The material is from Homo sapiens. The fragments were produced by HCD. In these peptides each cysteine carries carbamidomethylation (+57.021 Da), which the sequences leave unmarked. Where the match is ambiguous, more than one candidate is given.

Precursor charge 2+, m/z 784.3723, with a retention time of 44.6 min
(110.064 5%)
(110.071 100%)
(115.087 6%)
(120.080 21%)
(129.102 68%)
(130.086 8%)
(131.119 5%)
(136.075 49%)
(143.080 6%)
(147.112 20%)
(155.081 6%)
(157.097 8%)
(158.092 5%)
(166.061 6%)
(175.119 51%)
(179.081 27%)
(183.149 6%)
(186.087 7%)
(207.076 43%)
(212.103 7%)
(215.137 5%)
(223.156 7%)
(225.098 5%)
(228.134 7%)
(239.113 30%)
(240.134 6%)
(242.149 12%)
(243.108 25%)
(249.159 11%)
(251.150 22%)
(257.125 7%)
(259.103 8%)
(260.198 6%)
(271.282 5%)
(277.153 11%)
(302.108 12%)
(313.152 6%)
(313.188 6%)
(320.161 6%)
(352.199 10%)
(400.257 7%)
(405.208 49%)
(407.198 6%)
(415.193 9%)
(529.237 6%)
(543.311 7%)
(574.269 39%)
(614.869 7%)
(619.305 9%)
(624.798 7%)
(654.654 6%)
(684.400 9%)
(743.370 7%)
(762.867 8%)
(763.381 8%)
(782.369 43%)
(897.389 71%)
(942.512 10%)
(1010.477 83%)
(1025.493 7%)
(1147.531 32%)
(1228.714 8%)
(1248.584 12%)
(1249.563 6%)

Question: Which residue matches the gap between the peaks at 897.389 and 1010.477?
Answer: Gap of 113.088 observed, consistent with residue mass 113.084 for leucine or isoleucine (L/I).

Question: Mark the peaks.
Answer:
m/z 175.119: y1 +R
m/z 405.208: y3 +TE
m/z 619.305: y5 +VD
m/z 782.369: y6 +Y
m/z 897.389: y7 +D
m/z 1010.477: y8 +L
m/z 1147.531: y9 +H
m/z 574.269: y9^2
m/z 1248.584: y10 +T
m/z 624.798: y10^2
m/z 207.076: b1 +(carb)-Y
m/z 320.161: b2 +L
m/z 158.092: y1-NH3
m/z 179.081: a1
m/z 215.137: internal-LT
m/z 223.156: internal-HL-CO
m/z 239.113: internal-TH
m/z 251.150: internal-HL
m/z 352.199: internal-LTH
m/z 529.237: internal-HLDY
m/z 110.071: Imm-H
m/z 136.075: Imm-Y

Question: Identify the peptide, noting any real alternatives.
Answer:
#1 (carb)-YLTHLDYVDTER, 0.99